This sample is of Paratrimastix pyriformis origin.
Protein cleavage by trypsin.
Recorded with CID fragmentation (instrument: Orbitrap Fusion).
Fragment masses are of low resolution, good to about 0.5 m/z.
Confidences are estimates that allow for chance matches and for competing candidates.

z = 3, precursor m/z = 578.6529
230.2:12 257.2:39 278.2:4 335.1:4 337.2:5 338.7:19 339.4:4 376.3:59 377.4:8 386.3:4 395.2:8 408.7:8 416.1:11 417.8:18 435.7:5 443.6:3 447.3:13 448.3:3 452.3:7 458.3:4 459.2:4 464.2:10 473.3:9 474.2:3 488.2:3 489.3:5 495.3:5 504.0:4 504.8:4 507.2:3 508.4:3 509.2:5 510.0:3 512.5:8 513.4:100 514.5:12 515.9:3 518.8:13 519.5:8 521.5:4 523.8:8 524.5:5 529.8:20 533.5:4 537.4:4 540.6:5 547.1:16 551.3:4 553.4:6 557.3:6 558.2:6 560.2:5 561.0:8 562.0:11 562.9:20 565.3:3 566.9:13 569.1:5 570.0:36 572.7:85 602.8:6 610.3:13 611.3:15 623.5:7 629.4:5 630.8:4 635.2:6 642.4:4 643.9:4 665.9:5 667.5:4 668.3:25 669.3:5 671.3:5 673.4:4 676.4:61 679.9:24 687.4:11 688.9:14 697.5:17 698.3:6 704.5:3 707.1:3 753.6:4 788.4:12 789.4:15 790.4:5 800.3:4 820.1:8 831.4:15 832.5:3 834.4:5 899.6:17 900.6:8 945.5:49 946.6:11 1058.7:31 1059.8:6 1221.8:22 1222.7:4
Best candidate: (+229.16)-SFFGYNLYHK(+229.16)
Est. probability: 99%
Formula: C79[13C]8H122N16[15N]2O19
Monoisotopic mass: 1732.9343 Da
Share of listed intensity explained: 57%
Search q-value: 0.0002
Protein: Dipeptidyl peptidase 1 (PAPYR_3693, A0ABQ8UM83)
Protein's organism: Paratrimastix pyriformis
Measured neutral mass: 1732.937 Da
Peak assignments:
m/z 513.4: y2
m/z 572.7: prec-H2O+++
m/z 676.4: y3
m/z 376.3: y1
m/z 945.5: b6
m/z 257.2: y2++
m/z 1058.7: b7
m/z 668.3: b4
m/z 679.9: b9++
m/z 1221.8: b8
m/z 529.8: b7++
m/z 338.7: y3++
m/z 831.4: b5
m/z 789.4: y4
m/z 611.3: b3
m/z 514.5: y2 isotope
m/z 416.1: b5++
m/z 946.6: b6 isotope
m/z 464.2: b2 or b6-H2O++
m/z 473.3: b6++ or y9+++
m/z 377.4: y1 isotope
m/z 452.3: y5++
m/z 1059.8: b7 isotope
m/z 790.4: y4 isotope
m/z 669.3: b4 isotope
m/z 495.3: y2-H2O
m/z 1222.7: b8 isotope
m/z 832.5: b5 isotope